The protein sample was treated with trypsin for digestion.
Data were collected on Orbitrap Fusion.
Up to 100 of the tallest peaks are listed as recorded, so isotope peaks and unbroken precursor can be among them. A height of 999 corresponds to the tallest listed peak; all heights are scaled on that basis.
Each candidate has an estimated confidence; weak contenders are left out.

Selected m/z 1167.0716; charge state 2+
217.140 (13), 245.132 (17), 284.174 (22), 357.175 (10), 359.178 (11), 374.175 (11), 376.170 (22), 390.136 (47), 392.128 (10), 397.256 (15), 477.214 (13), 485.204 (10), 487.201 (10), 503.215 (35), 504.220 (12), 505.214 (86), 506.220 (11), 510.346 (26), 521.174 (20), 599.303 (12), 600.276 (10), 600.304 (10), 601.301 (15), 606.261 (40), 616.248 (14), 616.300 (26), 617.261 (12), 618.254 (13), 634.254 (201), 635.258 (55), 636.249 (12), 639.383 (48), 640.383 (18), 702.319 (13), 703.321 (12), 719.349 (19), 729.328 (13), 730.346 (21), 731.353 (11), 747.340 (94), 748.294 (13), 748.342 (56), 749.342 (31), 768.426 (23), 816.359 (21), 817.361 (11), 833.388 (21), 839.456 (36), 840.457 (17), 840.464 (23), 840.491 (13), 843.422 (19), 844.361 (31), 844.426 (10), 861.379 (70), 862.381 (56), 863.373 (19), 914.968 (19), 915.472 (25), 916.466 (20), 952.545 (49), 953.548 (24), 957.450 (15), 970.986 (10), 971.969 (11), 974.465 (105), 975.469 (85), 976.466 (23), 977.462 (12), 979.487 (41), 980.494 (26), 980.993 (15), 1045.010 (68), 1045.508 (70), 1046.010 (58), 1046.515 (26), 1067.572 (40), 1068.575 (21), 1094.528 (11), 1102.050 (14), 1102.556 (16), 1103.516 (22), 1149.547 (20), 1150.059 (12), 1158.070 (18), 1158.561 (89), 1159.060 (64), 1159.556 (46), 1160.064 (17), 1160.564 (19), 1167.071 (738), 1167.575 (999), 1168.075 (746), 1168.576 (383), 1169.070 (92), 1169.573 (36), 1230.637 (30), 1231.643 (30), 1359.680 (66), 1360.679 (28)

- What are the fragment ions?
  a2 = 217.140; b2 = 245.132; y2 = 284.174; int(ELN) = 357.175; int(IME) = 374.175; b3 = 376.170; y3 = 397.256; b4-H2O = 487.201; int(IMEE) = 503.215; int(IMEE) M+1 = 504.220; b4 = 505.214; b4 M+1 = 506.220; y4 = 510.346; a5 = 606.261; b5-H2O = 616.248; b5 = 634.254; b5 M+1 = 635.258; y5 = 639.383; y5 M+1 = 640.383; a6 = 719.349; b6-H2O = 729.328; b6 = 747.340; b6 M+1 = 748.342; b6 M+2 = 749.342; y6 = 768.426; a7 = 833.388; y7 = 839.456; y7 M+1 = 840.457; y7 M+1 = 840.464; b7-NH3 = 844.361; b7 = 861.379; b7 M+1 = 862.381; y15++ = 914.968; y15++ M+1 = 915.472; y8 = 952.545; y8 M+1 = 953.548; b8-NH3 = 957.450; y16-NH3++ = 970.986; b8 = 974.465; b8 M+1 = 975.469; b8 M+2 = 976.466; b8 M+3 = 977.462; y16++ = 979.487; y17++ = 1045.010; y17++ M+1 = 1045.508; y17++ M+2 = 1046.010; y17++ M+3 = 1046.515; y9 = 1067.572; y9 M+1 = 1068.575; b9 = 1103.516; p-H2O++ = 1158.070; p-NH3++ = 1158.561; p-NH3++ M+1 = 1159.060; p-NH3++ M+2 = 1159.556; p-NH3++ M+3 = 1160.064; p++ = 1167.071; p++ M+1 = 1167.575; p++ M+2 = 1168.075; p++ M+3 = 1168.576; y10 = 1230.637; y10 M+1 = 1231.643; y11 = 1359.680; y11 M+1 = 1360.679

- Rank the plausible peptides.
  {"MIMEELNIEYDLAEELLHK": 0.99}

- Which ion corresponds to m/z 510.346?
  mz=510.346; ion=y4; description=the last 4 residues (LLHK), charge 1+

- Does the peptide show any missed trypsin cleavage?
  No site was missed.

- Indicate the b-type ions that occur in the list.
  b2, b3, b4, b5, b6, b7, b8 and b9.